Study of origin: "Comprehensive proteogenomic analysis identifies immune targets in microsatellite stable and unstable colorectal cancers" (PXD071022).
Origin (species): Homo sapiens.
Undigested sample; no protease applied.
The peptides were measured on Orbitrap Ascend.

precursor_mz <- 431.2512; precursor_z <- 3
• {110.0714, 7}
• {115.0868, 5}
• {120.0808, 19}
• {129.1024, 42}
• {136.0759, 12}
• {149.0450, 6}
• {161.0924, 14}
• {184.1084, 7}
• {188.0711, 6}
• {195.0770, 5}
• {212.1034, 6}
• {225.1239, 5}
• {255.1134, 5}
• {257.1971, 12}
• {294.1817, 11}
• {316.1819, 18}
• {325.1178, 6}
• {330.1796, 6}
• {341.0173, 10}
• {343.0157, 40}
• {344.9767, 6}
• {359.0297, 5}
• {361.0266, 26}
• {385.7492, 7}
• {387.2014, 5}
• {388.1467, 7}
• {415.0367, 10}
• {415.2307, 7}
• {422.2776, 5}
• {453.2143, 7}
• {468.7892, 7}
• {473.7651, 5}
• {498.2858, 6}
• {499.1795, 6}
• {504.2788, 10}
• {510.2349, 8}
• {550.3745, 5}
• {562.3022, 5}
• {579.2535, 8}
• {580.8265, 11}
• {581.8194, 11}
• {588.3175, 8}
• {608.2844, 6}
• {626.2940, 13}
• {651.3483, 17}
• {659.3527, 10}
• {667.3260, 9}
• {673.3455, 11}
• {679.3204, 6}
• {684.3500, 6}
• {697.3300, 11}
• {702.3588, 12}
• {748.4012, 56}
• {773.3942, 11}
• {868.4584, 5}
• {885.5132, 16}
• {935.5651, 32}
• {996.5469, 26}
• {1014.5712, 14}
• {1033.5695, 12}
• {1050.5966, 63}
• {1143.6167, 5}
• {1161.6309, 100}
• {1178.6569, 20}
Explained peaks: y10-NH3 1161.63, y9 1050.60, y8 935.57, y10 1178.66, imm F 120.08, y9-NH3 1033.57, y10-H2O²⁺ 580.83, y2 294.18, int(QDSG) 388.15, y4 550.37, y3 422.28, b2-NH3 225.12
First choice: IQDSGQIKKKF
Match confidence: confident
Mods: none
Elemental formula: C58H98N16O17
Mass error: +1.7 ppm
Matched intensity: 33%
Bond coverage: 6 of 10
Protein: Sperm-associated antigen 7 (SPAG7, O75391)
Residues: 60-70
Taxon: Homo sapiens
Observed mass: 1290.732 Da
Order not shown by the fragments: S4-I7, K10-F11
Probably co-isolated: NPFKGSAAA, charge 2, m/z 431.73; its peaks: y2 161.09, b2 212.10, y6 504.28, y7 651.35, b7 702.36, y8 748.40, b8 773.39